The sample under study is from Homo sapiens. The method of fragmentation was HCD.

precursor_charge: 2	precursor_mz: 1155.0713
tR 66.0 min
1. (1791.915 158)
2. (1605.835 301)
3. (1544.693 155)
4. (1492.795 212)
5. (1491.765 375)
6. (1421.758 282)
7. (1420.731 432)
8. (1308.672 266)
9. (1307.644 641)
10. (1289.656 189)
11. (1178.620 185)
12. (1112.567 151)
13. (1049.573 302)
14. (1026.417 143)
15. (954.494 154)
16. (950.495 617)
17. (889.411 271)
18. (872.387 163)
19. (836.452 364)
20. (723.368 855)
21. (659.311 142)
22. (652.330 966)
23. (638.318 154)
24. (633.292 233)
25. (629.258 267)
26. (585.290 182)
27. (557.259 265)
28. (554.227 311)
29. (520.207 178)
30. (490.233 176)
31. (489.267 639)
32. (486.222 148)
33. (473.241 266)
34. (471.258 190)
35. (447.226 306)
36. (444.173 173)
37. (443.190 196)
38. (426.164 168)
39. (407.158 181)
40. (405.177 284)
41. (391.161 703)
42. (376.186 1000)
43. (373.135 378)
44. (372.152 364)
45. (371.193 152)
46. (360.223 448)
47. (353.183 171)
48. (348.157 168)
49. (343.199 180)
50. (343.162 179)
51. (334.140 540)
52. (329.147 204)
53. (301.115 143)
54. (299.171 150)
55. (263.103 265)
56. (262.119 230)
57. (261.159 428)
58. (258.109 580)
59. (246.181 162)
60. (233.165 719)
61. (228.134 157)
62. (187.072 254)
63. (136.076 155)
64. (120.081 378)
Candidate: LFDAADANAIEEVNLAYENVK, high, 99%
PTMs: none
Elemental formula: C102H157N25O36
Theoretical neutral mass: 2308.1223 Da
Share of listed intensity explained: 72%
Cleavages seen: 17 of 20
Source protein: Cytoplasmic dynein 1 heavy chain 1 (DYNC1H1, Q14204)
Position in protein: 511-531
Organism: Homo sapiens
Neutral mass: 2308.128 Da
Annotation: {"376.186": "b3", "652.330": "y5", "723.368": "y6", "233.165": "a2", "1307.644": "y11", "489.267": "y4", "950.495": "y8", "258.109": "int DAA", "334.140": "int FDA", "360.223": "y3", "1420.731": "y12", "261.159": "b2", "120.081": "immonium F", "373.135": "int DAAD", "1491.765": "y13", "372.152": "int ADAN", "836.452": "y7", "447.226": "b4", "1049.573": "y9", "1605.835": "y14", "405.177": "int FDAA", "889.411": "b9", "263.103": "int FD", "187.072": "int DA", "633.292": "b6", "329.147": "int AADA", "471.258": "y4-H2O", "1289.656": "y11-H2O", "1178.620": "y10", "407.158": "int YEN", "343.199": "y3-NH3", "343.162": "int EVN", "872.387": "b9-NH3", "246.181": "y2", "228.134": "int NL", "136.076": "immonium Y", "299.171": "int NAI", "301.115": "int DAN"}